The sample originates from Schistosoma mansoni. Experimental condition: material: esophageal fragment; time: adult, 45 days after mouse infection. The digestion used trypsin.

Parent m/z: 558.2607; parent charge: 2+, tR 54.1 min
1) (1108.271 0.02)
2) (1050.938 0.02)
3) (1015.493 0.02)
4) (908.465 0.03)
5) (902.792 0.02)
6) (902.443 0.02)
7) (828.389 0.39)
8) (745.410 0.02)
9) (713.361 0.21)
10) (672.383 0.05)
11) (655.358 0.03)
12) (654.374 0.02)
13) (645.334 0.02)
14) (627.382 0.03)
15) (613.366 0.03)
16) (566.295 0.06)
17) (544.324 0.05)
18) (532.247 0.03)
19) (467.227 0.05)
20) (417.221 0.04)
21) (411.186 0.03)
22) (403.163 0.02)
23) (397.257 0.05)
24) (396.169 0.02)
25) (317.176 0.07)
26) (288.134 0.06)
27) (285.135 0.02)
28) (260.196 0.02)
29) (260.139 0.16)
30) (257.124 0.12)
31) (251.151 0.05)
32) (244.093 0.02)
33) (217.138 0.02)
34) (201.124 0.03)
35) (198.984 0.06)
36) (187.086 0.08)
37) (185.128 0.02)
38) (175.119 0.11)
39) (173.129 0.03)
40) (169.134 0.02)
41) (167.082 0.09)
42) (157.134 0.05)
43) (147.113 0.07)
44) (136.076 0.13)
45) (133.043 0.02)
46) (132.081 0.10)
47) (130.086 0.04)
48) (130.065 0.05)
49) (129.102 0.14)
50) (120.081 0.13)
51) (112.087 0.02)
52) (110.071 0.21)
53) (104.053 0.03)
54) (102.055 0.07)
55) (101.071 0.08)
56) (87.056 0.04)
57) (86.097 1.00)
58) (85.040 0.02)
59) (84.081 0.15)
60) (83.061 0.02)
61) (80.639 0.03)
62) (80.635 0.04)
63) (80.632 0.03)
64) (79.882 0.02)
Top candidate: TWDFVYER - confident
Mods: none | Formula: C53H70N12O15 | Calculated mass: 1114.5084 Da | Error: -1.4 ppm | Observed mass: 1114.507 Da
Matched peaks:
1) (1108.271 0.02) [none]
2) (1050.938 0.02) [none]
3) (1015.493 0.02) [none]
4) (908.465 0.03) [none]
5) (902.792 0.02) [none]
6) (902.443 0.02) [none]
7) (828.389 0.39) [y6+]
8) (745.410 0.02) [none]
9) (713.361 0.21) [y5+]
10) (672.383 0.05) [none]
11) (655.358 0.03) [none]
12) (654.374 0.02) [none]
13) (645.334 0.02) [none]
14) (627.382 0.03) [none]
15) (613.366 0.03) [none]
16) (566.295 0.06) [y4+]
17) (544.324 0.05) [none]
18) (532.247 0.03) [none]
19) (467.227 0.05) [y3+]
20) (417.221 0.04) [none]
21) (411.186 0.03) [none]
22) (403.163 0.02) [b3+]
23) (397.257 0.05) [none]
24) (396.169 0.02) [none]
25) (317.176 0.07) [none]
26) (288.134 0.06) [b2+]
27) (285.135 0.02) [none]
28) (260.196 0.02) [none]
29) (260.139 0.16) [a2+]
30) (257.124 0.12) [none]
31) (251.151 0.05) [none]
32) (244.093 0.02) [none]
33) (217.138 0.02) [none]
34) (201.124 0.03) [none]
35) (198.984 0.06) [none]
36) (187.086 0.08) [none]
37) (185.128 0.02) [none]
38) (175.119 0.11) [y1+]
39) (173.129 0.03) [none]
40) (169.134 0.02) [none]
41) (167.082 0.09) [none]
42) (157.134 0.05) [none]
43) (147.113 0.07) [none]
44) (136.076 0.13) [immonium Y]
45) (133.043 0.02) [none]
46) (132.081 0.10) [none]
47) (130.086 0.04) [none]
48) (130.065 0.05) [none]
49) (129.102 0.14) [none]
50) (120.081 0.13) [immonium F]
51) (112.087 0.02) [immonium R-NH3]
52) (110.071 0.21) [none]
53) (104.053 0.03) [none]
54) (102.055 0.07) [immonium E]
55) (101.071 0.08) [none]
56) (87.056 0.04) [none]
57) (86.097 1.00) [none]
58) (85.040 0.02) [none]
59) (84.081 0.15) [none]
60) (83.061 0.02) [none]
61) (80.639 0.03) [none]
62) (80.635 0.04) [none]
63) (80.632 0.03) [none]
64) (79.882 0.02) [none]